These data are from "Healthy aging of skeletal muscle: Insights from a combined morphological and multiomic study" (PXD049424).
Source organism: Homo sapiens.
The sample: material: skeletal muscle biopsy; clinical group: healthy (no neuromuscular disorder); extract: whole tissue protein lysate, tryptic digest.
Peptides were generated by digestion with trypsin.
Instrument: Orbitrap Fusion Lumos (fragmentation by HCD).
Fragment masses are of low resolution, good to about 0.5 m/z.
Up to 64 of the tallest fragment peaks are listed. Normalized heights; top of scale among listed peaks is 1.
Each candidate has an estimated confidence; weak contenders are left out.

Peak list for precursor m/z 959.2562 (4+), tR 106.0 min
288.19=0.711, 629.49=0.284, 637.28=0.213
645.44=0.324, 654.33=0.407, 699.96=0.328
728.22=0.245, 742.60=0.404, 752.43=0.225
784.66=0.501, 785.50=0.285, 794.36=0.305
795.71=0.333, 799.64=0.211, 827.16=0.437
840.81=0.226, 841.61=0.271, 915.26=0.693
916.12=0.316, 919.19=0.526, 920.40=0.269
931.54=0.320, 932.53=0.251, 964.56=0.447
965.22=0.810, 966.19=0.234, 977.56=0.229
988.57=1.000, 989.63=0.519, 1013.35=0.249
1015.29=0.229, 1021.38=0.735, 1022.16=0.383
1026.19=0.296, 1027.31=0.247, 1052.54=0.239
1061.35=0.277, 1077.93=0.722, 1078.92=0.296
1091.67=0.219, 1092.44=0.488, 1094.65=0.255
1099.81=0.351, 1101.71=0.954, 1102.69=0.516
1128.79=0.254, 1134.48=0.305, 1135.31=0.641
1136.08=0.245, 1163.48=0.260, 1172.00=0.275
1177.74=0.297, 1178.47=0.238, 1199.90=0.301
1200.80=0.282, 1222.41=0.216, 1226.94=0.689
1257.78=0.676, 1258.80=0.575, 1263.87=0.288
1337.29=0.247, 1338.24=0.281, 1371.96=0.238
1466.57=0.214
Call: LGPSTVVLDHTGGFEGLLLVDDDLLGVIGHSNFGTIR
Confidence: secure
Alternatives: none close
Modified residues: none | Molecular formula: C172H273N45O54 | Intensity explained: 45% | Bonds covered: 16 of 36 | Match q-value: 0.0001 | Protein match: E3 ubiquitin-protein ligase RNF123 (RNF123, Q5XPI4) | Protein positions: 89-125 | Organism: Homo sapiens | Measured neutral mass: 3832.996 Da | Stretches of unproven order: L1-G2, P3-V7, L8-G12, G13-G16, G26-V27, S31-T35, I36-R37
Fragment ions: [(288.19, "y2+"), (629.49, "y12++"), (654.33, "b7+"), (742.60, "y14++"), (784.66, "b16++"), (794.36, "y7+"), (915.26, "y17++"), (931.54, "y8+"), (964.56, "y18++"), (988.57, "y9+"), (989.63, "y9+ isotope"), (1021.38, "y19++"), (1061.35, "b21++"), (1077.93, "y20++"), (1101.71, "y10+"), (1102.69, "y10+ isotope"), (1134.48, "y21++"), (1177.74, "b12+"), (1222.41, "y35+++"), (1257.78, "y12+"), (1258.80, "y12+ isotope")]